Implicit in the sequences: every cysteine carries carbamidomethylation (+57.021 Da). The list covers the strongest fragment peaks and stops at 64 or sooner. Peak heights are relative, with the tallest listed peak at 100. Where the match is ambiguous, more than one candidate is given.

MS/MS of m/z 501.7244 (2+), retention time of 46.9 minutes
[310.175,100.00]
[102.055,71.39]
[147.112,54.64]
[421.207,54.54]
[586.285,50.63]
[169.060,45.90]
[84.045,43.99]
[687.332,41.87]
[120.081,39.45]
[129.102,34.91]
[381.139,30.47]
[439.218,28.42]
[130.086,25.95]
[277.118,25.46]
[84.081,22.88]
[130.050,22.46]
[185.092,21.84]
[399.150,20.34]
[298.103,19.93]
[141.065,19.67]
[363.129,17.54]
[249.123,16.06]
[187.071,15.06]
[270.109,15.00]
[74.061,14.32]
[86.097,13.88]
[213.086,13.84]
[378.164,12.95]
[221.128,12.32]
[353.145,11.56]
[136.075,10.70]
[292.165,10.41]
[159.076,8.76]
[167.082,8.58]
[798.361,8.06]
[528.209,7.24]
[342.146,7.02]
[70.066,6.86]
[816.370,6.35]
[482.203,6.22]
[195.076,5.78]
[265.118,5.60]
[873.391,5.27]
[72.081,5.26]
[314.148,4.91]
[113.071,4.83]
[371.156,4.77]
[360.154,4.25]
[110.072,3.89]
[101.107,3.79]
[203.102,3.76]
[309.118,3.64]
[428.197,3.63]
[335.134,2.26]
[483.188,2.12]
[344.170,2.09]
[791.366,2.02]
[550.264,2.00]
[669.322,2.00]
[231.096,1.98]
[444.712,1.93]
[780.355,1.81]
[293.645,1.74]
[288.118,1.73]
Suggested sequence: EGETFEYK 0.99
Modified residues: none
Precursor error: +0.1 ppm
Share of listed intensity explained: 78%
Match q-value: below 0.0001
Residues the ladder does not order: none
Peak identities:
[310.175,100.00] y2
[102.055,71.39] a1
[147.112,54.64] y1
[421.207,54.54] y3-H2O
[586.285,50.63] y4
[169.060,45.90] b2-H2O
[84.045,43.99] imm E-H2O
[687.332,41.87] y5
[120.081,39.45] imm F
[129.102,34.91] y1-H2O
[381.139,30.47] unassigned
[439.218,28.42] y3
[130.086,25.95] y1-NH3
[277.118,25.46] int(FE)
[84.081,22.88] imm K-NH3
[130.050,22.46] unassigned
[185.092,21.84] unassigned
[399.150,20.34] b4-H2O
[298.103,19.93] b3-H2O
[141.065,19.67] unassigned
[363.129,17.54] unassigned
[249.123,16.06] int(TF)
[187.071,15.06] b2
[270.109,15.00] unassigned
[74.061,14.32] imm T
[86.097,13.88] unassigned
[213.086,13.84] int(ET-H2O)
[378.164,12.95] int(ETF)
[221.128,12.32] int(TF-CO)
[353.145,11.56] unassigned
[136.075,10.70] imm Y
[292.165,10.41] y2-H2O
[159.076,8.76] a2
[167.082,8.58] unassigned
[798.361,8.06] y6-H2O
[528.209,7.24] unassigned
[342.146,7.02] unassigned
[70.066,6.86] unassigned
[816.370,6.35] y6
[482.203,6.22] unassigned
[195.076,5.78] unassigned
[265.118,5.60] unassigned
[873.391,5.27] y7
[72.081,5.26] unassigned
[314.148,4.91] unassigned
[113.071,4.83] unassigned
[371.156,4.77] unassigned
[360.154,4.25] int(ETF-H2O)
[110.072,3.89] unassigned
[101.107,3.79] imm K
[203.102,3.76] int(ET-CO)
[309.118,3.64] unassigned
[428.197,3.63] y7-H2O++
[335.134,2.26] unassigned
[483.188,2.12] unassigned
[344.170,2.09] y5++
[791.366,2.02] unassigned
[550.264,2.00] unassigned
[669.322,2.00] y5-H2O
[231.096,1.98] int(ET)
[444.712,1.93] unassigned
[780.355,1.81] unassigned
[293.645,1.74] y4++
[288.118,1.73] a3

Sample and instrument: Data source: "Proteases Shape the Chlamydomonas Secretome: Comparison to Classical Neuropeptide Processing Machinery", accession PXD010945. Biological source: Chlamydomonas reinhardtii. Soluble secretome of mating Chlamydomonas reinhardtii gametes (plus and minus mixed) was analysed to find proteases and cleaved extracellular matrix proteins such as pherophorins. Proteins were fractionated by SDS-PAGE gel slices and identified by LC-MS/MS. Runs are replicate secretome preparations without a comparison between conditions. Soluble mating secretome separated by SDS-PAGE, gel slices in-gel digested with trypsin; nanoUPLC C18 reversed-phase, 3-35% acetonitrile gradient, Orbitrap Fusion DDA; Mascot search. Sample details: material: soluble secretome of mating gametes; extract: SDS-PAGE gel slice, tryptic digest. Proteolysis was carried out with trypsin. The experiment used Orbitrap Fusion as its mass spectrometer.